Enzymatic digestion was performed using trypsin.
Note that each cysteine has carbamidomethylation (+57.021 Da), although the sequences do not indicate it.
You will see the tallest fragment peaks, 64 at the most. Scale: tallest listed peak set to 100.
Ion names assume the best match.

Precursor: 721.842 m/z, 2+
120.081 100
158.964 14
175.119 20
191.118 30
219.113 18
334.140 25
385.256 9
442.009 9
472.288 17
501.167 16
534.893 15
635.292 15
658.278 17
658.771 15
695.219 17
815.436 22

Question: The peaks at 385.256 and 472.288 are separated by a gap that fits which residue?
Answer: The residue mass of serine (S) is 87.032, which matches the gap of 87.032.

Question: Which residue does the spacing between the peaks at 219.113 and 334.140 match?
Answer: Measured gap 115.027 versus residue mass 115.027: a match to aspartate (D).

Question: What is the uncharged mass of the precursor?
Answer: Result 1441.669 Da; calc: (m/z − 1.00728) × 2.

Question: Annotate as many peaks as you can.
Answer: immonium F at 120.081, a2 at 191.118, b3 at 334.140, y7 at 815.436, y1 at 175.119, b2 at 219.113, y4 at 472.288, y3 at 385.256

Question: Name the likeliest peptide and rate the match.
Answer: FADFM(ox)TNQSPLR
Posterior probability: 0.99